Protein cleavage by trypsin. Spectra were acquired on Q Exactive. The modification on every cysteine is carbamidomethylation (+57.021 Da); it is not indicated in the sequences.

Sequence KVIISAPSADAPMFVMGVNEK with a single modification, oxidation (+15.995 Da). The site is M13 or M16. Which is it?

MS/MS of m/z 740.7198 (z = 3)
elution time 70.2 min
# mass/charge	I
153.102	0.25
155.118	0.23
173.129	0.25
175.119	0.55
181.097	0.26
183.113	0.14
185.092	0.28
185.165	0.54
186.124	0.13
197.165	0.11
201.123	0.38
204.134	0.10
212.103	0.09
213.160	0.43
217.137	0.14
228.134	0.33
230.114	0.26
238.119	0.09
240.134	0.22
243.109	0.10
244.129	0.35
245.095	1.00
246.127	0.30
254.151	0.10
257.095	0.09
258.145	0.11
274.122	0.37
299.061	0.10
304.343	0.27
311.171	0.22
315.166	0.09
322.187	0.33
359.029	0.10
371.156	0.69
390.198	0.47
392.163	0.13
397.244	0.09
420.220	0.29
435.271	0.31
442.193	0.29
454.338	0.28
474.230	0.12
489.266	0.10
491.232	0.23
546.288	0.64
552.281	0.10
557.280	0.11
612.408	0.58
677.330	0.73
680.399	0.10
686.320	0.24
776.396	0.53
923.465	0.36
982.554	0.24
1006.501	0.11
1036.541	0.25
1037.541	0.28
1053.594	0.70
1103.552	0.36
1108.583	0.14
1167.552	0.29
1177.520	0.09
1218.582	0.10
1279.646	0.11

The modification is placed on M13, which gives KVIISAPSADAPM(ox)FVMGVNEK. ion(s): y6 at 677.330, y7 at 776.396 and y8 at 923.465 | fits: M13 | does not fit: M16.

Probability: 0.99
Matched peaks: y2-H2O (258.145); int. PSAD (371.156); y3 (390.198); int. PM(ox)F (392.163); int. PSADA (442.193); b4 (454.338); y4 (489.266); int. PM(ox)FV (491.232); y5 (546.288); b6 (612.408); y6 (677.330); y7 (776.396); y8 (923.465); b10 (982.554); y9-CH4SO (1006.501); b11 (1053.594); y10-CH4SO (1103.552); y10 (1167.552)